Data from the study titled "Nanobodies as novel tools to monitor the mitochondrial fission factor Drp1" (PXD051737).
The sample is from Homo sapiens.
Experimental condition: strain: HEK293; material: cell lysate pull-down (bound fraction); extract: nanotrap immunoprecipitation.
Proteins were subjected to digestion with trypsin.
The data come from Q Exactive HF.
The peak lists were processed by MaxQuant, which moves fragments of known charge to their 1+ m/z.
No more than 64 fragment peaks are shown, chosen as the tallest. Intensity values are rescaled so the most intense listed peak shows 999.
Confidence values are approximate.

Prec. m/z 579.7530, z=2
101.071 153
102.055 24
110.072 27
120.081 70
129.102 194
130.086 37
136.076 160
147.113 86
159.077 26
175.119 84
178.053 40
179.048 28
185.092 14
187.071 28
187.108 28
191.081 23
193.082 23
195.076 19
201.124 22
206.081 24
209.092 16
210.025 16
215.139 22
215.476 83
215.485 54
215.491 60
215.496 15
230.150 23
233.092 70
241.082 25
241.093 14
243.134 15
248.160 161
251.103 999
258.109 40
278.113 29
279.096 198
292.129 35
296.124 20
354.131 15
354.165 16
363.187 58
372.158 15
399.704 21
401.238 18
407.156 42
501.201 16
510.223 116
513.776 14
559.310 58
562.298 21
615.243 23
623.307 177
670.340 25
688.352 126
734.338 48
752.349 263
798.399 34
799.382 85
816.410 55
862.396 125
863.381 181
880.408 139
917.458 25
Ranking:
- DYQELM(+15.99)N(+0.98)TK, probability 0.99
Modified residues: oxidation on M6 and deamidation on N7 | Molecular formula: C48H75N11O20S | Monoisotopic mass: 1157.4911 Da | Mass error: +0.3 ppm | Share of listed intensity explained: 75% | Bonds covered: 7 of 8 | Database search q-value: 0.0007 | From protein: Keratin, type II cytoskeletal 1 (KRT1, P04264) | Neutral mass: 1157.491 Da | Stretches of unproven order: D1-Y2
Assigned peaks: 251.103 -> a(2), 752.349 -> y(6), 279.096 -> b(2), 129.102 -> y(1)-H2O, 863.381 -> y(7)-NH3, 623.307 -> y(5), 248.160 -> y(2), 136.076 -> imm. Y, 101.071 -> imm. Q, 880.408 -> y(7), 688.352 -> y(6)-CH4SO, 862.396 -> y(7)-H2O, 510.223 -> y(4), 147.113 -> y(1), 363.187 -> y(3), 559.310 -> y(5)-CH4SO, 816.410 -> y(7)-CH4SO, 734.338 -> y(6)-H2O, 407.156 -> b(3), 258.109 -> int. QE, 130.086 -> y(1)-NH3, 292.129 -> int. YQ, 102.055 -> imm. E, 230.150 -> y(2)-H2O, 215.139 -> int. EL-CO, 243.134 -> int. EL